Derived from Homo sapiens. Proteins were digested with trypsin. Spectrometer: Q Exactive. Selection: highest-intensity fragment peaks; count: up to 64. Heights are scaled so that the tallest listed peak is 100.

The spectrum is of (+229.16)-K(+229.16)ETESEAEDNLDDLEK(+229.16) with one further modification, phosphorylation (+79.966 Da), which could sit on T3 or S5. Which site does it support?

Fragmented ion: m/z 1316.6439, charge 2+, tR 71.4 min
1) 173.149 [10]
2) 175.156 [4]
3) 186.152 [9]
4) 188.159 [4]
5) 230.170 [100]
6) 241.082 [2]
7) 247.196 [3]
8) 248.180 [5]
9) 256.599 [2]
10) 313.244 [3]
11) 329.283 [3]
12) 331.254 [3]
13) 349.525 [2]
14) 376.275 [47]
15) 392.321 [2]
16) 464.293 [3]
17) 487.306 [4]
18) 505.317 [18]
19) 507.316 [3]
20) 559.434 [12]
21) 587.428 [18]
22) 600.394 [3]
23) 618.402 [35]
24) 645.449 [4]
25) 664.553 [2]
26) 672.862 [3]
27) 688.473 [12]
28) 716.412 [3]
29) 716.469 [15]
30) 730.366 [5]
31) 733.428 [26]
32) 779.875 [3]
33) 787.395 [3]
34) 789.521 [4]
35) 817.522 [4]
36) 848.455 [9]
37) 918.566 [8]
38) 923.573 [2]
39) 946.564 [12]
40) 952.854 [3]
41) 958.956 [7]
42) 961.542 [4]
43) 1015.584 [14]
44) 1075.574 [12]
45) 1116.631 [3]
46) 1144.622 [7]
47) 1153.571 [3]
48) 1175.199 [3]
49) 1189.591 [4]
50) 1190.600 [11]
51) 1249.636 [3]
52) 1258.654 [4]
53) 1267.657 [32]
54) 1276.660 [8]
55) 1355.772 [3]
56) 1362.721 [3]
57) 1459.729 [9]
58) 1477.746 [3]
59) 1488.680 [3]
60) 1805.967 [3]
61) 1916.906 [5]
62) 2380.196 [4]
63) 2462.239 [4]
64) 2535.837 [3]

The modification is assigned to S5: (+229.16)-K(+229.16)ETES(+79.97)EAEDNLDDLEK(+229.16). b3+ at 817.522 and b4+ at 946.564: consistent with S5, not with T3.

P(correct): 99%
Assigned peaks:
376.28,y1+
505.32,y2+
618.40,y3+
733.43,y4+
848.46,y5+
961.54,y6+
1075.57,y7+
1190.60,y8+
587.43,b1+
716.47,b2+
817.52,b3+
946.56,b4+
487.31,y2-H2O+
600.39,y3-H2O+
1015.58,b5-H3PO4+
1144.62,b6-H3PO4+
672.86,b8-H3PO4++
1459.73,b9-H3PO4+
730.37,b9-H3PO4++
787.40,b10-H3PO4++
1916.91,b13-H3PO4+
958.96,b13-H3PO4++
559.43,a1+
688.47,a2+
789.52,a3+
918.57,a4+
1267.66,parent-H3PO4++
230.17,cleaved tag